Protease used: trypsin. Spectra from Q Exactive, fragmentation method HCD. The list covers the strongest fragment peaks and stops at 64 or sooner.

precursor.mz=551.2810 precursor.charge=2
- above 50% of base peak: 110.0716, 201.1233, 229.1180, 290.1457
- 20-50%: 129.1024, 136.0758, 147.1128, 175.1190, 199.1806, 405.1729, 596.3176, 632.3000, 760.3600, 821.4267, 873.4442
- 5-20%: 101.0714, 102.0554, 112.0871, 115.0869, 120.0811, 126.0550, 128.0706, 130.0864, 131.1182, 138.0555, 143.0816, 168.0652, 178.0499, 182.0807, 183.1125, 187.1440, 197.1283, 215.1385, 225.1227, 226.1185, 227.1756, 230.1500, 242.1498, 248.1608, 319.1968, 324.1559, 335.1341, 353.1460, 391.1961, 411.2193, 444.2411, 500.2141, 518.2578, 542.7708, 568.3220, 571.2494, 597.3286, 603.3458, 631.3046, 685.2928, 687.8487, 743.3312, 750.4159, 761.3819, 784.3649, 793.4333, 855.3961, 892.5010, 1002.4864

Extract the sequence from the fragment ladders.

Taking the precursor at m/z 551.2810 with its charge of 2+, we get a neutral mass of 1100.547 Da.

Start at 19.018 (water plus a proton) and follow the y series from the C-terminus:
y1 175.1190: +156.1012 = R
y2 290.1457: +115.0267 = D
y3 405.1729: +115.0272 = maybe D
y4 518.2578: +113.0849 = L/I
y5 632.3000: +114.0422 = N
y6 760.3600: +128.0600 = Q
y7 873.4442: +113.0842 = L/I
y8 1002.4864: +129.0422 = E
Subtract the last y ion from the whole peptide (MH+): 99.07 = V

Sequence with mass gaps: VELQNL<gap 115.0272>DR. Each L may be isoleucine.

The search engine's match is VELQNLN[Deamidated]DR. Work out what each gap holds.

115.0272 = N[Deamidated] (calculated 115.027)
Calculated mass 1100.546 Da; observed 1100.547 Da.

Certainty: confident, 99%
Peak identities: 101.07 is imm(Q) | 102.06 is imm(E) | 112.09 is imm(R-NH3) | 175.12 is y1 | 201.12 is a2 | 229.12 is b2 | 290.15 is y2 | 405.17 is y3 | 518.26 is y4 | 542.77 is precursor-NH3^2 | 632.30 is y5 | 743.33 is y6-NH3 | 760.36 is y6 | 873.44 is y7 | 1002.49 is y8